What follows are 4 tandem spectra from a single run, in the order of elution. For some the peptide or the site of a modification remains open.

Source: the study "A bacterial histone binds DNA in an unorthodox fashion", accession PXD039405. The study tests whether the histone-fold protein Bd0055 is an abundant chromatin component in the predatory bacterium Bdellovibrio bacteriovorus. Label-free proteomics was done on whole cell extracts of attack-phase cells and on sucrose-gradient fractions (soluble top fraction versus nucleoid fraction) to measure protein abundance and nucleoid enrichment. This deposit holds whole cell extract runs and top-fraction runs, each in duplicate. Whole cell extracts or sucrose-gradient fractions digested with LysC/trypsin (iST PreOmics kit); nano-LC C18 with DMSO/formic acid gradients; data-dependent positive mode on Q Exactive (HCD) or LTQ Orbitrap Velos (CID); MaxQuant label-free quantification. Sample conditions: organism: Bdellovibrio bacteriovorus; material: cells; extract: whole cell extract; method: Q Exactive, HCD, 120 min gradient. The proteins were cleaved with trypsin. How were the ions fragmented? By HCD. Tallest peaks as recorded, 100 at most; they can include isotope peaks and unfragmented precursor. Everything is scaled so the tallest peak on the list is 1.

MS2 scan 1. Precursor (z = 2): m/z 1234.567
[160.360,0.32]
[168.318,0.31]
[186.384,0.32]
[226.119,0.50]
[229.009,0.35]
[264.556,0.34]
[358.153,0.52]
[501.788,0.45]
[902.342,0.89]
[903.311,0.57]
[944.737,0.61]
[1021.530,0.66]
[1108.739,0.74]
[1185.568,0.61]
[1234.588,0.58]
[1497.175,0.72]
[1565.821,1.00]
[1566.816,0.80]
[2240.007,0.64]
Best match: YGHNEGDEPAFTQPQMYELIK as its M+1 isotope
Estimated confidence: toss-up, 60%
Fragment assignments: b3 = 358.15; b8 = 902.34; y8 = 1021.53; y13 = 1565.82; y13 M+1 = 1566.82

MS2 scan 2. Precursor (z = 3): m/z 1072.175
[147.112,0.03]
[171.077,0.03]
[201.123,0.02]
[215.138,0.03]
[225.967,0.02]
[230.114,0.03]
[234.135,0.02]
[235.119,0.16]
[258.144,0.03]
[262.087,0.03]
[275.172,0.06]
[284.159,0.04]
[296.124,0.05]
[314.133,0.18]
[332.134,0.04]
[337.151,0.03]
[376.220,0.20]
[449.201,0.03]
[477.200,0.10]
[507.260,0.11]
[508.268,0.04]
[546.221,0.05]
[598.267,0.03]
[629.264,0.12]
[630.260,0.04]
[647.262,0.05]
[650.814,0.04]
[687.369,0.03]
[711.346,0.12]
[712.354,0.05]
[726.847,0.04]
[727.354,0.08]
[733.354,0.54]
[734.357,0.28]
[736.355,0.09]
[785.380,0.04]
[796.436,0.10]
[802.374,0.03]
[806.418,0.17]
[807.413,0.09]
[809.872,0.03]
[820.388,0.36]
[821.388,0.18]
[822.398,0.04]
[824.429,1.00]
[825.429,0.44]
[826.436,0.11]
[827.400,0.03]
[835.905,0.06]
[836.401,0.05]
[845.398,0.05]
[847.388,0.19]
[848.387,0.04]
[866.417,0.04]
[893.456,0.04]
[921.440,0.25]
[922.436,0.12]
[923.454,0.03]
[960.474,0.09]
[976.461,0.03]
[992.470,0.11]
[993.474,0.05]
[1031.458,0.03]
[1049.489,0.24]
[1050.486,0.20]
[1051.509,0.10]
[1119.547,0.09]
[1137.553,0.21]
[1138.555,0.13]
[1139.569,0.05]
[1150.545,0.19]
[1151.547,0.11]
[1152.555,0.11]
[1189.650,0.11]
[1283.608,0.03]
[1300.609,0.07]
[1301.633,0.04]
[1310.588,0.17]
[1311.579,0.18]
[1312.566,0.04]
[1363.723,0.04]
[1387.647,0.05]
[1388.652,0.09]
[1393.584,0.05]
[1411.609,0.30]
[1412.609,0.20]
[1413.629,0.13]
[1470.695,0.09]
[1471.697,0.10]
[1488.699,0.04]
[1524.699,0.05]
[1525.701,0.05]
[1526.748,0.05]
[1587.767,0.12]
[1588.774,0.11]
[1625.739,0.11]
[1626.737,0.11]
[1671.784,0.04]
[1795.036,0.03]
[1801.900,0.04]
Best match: HPDFTLLPTDYSTVTLTC[Carbamidomethyl]TGATSPEMTQK as its M+2 isotope
Estimated confidence: near certain, 99%
Modified residues: carbamidomethylation on C18; Calculated mass: 3211.5053 Da; Bond coverage: 22 of 28
Fragment assignments: y1 = 147.11; int. TV = 201.12; int. TL = 215.14; int. TQ = 230.11; b2 = 235.12; y2-NH3 = 258.14; int. TC[Carbamidomethyl] = 262.09; y2 = 275.17; int. PTD-H2O = 296.12; int. PTD = 314.13; b3-H2O = 332.13; y3 = 376.22; int. PTDY = 477.20; y4 = 507.26; y4 M+1 = 508.27; b5 = 598.27; b11^2 = 650.81; int. PDFTLL = 687.37; b6 = 711.35; b6 M+1 = 712.35; y6 = 733.35; y6 M+1 = 734.36; b14-H2O^2 = 785.38; a7 = 796.44; y7-H2O = 802.37; b7-H2O = 806.42; y7 = 820.39; y7 M+1 = 821.39; y7 M+2 = 822.40; b7 = 824.43; b7 M+1 = 825.43; b7 M+2 = 826.44; b15-H2O^2 = 835.91; b15-H2O^2 M+1 = 836.40; y8 = 921.44; y8 M+1 = 922.44; y9 = 992.47; y27^3 = 993.47; y10 = 1049.49; y10 M+1 = 1050.49; b10-H2O = 1119.55; b10 = 1137.55; b10 M+1 = 1138.56; y11 = 1150.55; y11 M+1 = 1151.55; y11 M+2 = 1152.56; b11 = 1300.61; y12 = 1310.59; b12 = 1387.65; b12 M+1 = 1388.65; y13 = 1411.61; y13 M+1 = 1412.61; b13-H2O = 1470.70; b13-H2O M+1 = 1471.70; b13 = 1488.70; y14 = 1524.70; y14 M+1 = 1525.70; b14 = 1587.77; b14 M+1 = 1588.77; y15 = 1625.74; y15 M+1 = 1626.74; b16 = 1801.90

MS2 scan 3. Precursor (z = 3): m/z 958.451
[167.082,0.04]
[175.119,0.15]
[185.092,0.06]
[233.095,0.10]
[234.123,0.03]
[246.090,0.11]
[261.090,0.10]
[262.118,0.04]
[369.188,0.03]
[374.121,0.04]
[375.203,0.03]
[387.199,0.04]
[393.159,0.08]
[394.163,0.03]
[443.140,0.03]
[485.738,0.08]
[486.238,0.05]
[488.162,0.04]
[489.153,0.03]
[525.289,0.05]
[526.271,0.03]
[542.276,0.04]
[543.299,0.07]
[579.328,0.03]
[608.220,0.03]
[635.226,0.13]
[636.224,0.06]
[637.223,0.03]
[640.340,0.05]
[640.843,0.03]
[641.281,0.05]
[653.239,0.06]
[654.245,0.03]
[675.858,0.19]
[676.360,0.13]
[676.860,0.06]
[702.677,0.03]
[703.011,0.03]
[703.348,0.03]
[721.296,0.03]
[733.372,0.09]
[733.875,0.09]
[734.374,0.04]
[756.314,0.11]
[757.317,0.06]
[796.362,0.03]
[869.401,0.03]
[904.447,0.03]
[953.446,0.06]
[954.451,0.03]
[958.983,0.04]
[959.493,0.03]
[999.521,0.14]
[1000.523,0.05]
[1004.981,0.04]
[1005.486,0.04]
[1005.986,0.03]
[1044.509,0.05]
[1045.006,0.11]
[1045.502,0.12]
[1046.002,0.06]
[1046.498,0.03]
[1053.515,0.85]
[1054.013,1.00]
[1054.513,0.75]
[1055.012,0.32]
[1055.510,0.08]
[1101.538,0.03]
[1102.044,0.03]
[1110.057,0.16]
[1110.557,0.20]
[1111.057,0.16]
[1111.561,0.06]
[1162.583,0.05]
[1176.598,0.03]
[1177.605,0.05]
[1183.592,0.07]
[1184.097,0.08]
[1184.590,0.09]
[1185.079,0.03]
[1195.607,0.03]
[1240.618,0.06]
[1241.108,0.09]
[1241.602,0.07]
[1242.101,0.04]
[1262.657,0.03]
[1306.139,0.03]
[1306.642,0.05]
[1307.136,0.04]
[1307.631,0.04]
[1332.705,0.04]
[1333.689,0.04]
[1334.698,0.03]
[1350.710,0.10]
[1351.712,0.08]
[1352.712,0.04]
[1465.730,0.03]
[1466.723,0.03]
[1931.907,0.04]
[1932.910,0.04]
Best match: EMMNFLPSNNLDDAPVLPTNDRPDR as its M+2 isotope
Estimated confidence: near certain, 99%
Modified residues: none; Calculated mass: 2870.3327 Da; Bond coverage: 15 of 24
Fragment assignments: int. PS-H2O = 167.08; y1 = 175.12; int. PS = 185.09; a2 = 233.10; int. NF-CO = 234.12; int. MN = 246.09; b2 = 261.09; int. NF = 262.12; y3-H2O = 369.19; b3-H2O = 374.12; int. NFL = 375.20; y3 = 387.20; int. MNF = 393.16; int. MNF M+1 = 394.16; y8^2 = 485.74; y8^2 M+1 = 486.24; b4-H2O = 488.16; b4-NH3 = 489.15; y4-H2O = 525.29; y4-NH3 = 526.27; y9^2 = 542.28; y4 = 543.30; b5-H2O = 635.23; b5-H2O M+1 = 636.22; b5-H2O M+2 = 637.22; y11^2 = 640.34; y11^2 M+1 = 640.84; b5 = 653.24; b5 M+1 = 654.25; y12^2 = 675.86; y12^2 M+1 = 676.36; y12^2 M+2 = 676.86; y13^2 = 733.37; y13^2 M+1 = 733.88; y13^2 M+2 = 734.37; y16^2 = 904.45; y8-NH3 = 953.45; y8-NH3 M+1 = 954.45; y18^2 = 1004.98; y18^2 M+1 = 1005.49; y18^2 M+2 = 1005.99; y19-H2O^2 = 1044.51; y19-NH3^2 = 1045.01; y19-NH3^2 M+1 = 1045.50; y19-NH3^2 M+2 = 1046.00; y19-NH3^2 M+3 = 1046.50; y19^2 = 1053.52; y19^2 M+1 = 1054.01; y19^2 M+2 = 1054.51; y19^2 M+3 = 1055.01; y20-NH3^2 = 1101.54; y20-NH3^2 M+1 = 1102.04; y20^2 = 1110.06; y20^2 M+1 = 1110.56; y20^2 M+2 = 1111.06; y20^2 M+3 = 1111.56; y21^2 = 1183.59; y21^2 M+1 = 1184.10; y21^2 M+2 = 1184.59; y22^2 = 1240.62; y11-NH3 = 1262.66; y23^2 = 1306.14; y23^2 M+1 = 1306.64; y23^2 M+2 = 1307.14; y23^2 M+3 = 1307.63; y12-H2O = 1332.71; y12-NH3 = 1333.69; y12-NH3 M+1 = 1334.70; y12 = 1350.71; y12 M+1 = 1351.71; y12 M+2 = 1352.71; y13 = 1465.73; y13 M+1 = 1466.72

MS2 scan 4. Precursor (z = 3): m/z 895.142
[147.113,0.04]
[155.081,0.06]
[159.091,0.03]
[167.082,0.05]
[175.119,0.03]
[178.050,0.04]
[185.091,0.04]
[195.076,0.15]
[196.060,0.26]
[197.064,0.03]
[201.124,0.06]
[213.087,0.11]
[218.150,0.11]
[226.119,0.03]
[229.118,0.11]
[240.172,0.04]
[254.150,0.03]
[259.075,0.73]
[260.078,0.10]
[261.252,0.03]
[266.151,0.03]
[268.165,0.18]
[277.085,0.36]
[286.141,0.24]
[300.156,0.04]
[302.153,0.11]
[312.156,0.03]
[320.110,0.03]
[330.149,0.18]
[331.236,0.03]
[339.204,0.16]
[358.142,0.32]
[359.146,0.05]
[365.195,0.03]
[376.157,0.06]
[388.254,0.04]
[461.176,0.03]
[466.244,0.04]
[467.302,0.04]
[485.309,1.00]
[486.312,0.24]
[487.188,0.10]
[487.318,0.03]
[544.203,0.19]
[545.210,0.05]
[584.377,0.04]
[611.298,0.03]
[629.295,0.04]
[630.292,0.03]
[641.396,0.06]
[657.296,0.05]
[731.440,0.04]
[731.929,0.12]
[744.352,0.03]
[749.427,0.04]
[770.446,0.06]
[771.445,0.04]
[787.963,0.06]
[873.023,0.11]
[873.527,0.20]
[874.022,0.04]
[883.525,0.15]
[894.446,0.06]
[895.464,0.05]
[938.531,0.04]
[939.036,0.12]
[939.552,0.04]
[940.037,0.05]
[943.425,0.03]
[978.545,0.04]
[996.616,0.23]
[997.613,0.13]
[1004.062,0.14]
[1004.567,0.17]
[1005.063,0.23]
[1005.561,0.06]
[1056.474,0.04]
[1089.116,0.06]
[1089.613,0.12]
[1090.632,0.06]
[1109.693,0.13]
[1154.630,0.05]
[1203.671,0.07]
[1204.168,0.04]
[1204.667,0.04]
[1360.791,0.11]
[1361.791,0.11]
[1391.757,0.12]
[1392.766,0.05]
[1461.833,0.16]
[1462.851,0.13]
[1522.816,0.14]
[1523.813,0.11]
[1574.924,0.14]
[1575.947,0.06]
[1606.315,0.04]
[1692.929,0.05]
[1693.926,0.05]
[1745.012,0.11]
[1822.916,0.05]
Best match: EM[Oxidation]VEGIMMGLLTGGHILLEGVPGLAK as its M+2 isotope
Estimated confidence: near certain, 99%
Modified residues: oxidation on M2; Calculated mass: 2680.4002 Da; Bond coverage: 20 of 25
Fragment assignments: y1 = 147.11; int. PG = 155.08; y2-NH3 = 201.12; b2-CH4SO = 213.09; y2 = 218.15; int. VE = 229.12; int. GVP = 254.15; b2-H2O = 259.08; b2-H2O M+1 = 260.08; int. PGL = 268.17; b2 = 277.09; int. VEG = 286.14; int. EGI = 300.16; int. GIM = 302.15; b3-CH4SO = 312.16; int. MMG = 320.11; y3 = 331.24; int. PGLA = 339.20; b3-H2O = 358.14; b3-H2O M+1 = 359.15; int. GGHI = 365.20; b3 = 376.16; y4 = 388.25; y5 = 485.31; y5 M+1 = 486.31; b4-H2O = 487.19; y5 M+2 = 487.32; b5-H2O = 544.20; b5-H2O M+1 = 545.21; y6 = 584.38; y7 = 641.40; b6-H2O = 657.30; y8 = 770.45; y8 M+1 = 771.45; y16^2 = 787.96; y18^2 = 873.02; y18^2 M+1 = 873.53; y18^2 M+2 = 874.02; y9 = 883.53; y19^2 = 938.53; y19^2 M+1 = 939.04; y10 = 996.62; y10 M+1 = 997.61; y20^2 = 1004.06; y20^2 M+1 = 1004.57; y20^2 M+2 = 1005.06; y20^2 M+3 = 1005.56; y22^2 = 1089.12; y22^2 M+1 = 1089.61; y11 = 1109.69; y14 = 1360.79; y14 M+1 = 1361.79; y15 = 1461.83; y16 = 1574.92; y18 = 1745.01